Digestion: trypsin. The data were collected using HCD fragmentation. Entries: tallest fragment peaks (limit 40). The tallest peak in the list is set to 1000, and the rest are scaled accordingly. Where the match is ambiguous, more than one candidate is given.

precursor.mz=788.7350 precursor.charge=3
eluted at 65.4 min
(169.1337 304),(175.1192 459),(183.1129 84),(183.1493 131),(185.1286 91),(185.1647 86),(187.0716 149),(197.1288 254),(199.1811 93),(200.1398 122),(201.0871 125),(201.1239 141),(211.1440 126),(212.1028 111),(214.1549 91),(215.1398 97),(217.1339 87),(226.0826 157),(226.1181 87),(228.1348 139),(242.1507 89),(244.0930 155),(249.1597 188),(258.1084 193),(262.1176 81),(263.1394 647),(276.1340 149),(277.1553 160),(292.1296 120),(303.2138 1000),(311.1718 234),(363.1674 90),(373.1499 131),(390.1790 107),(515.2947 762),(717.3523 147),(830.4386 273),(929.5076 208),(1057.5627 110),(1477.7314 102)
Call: AAENFQLLGEAYQVLSDPDKR [high]
Modified residues: none; Calculated mass: 2363.1757 Da; Mass error: +3.1 ppm; Matched intensity: 44%; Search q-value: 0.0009; Order taken from the database: A1-L8, G9-Y12, S16-D17, P18-D19
Assignments:
(169.1337 304) <?>,(175.1192 459) <y1>,(183.1129 84) <?>,(183.1493 131) <?>,(185.1286 91) <?>,(185.1647 86) <?>,(187.0716 149) <?>,(197.1288 254) <?>,(199.1811 93) <?>,(200.1398 122) <?>,(201.0871 125) <?>,(201.1239 141) <?>,(211.1440 126) <?>,(212.1028 111) <?>,(214.1549 91) <?>,(215.1398 97) <?>,(217.1339 87) <?>,(226.0826 157) <?>,(226.1181 87) <?>,(228.1348 139) <?>,(242.1507 89) <?>,(244.0930 155) <?>,(249.1597 188) <?>,(258.1084 193) <internal GEA>,(262.1176 81) <?>,(263.1394 647) <?>,(276.1340 149) <?>,(277.1553 160) <?>,(292.1296 120) <?>,(303.2138 1000) <y2>,(311.1718 234) <?>,(363.1674 90) <internal AYQ>,(373.1499 131) <?>,(390.1790 107) <internal NFQ>,(515.2947 762) <y4>,(717.3523 147) <y6>,(830.4386 273) <y7>,(929.5076 208) <y8>,(1057.5627 110) <y9>,(1477.7314 102) <y13>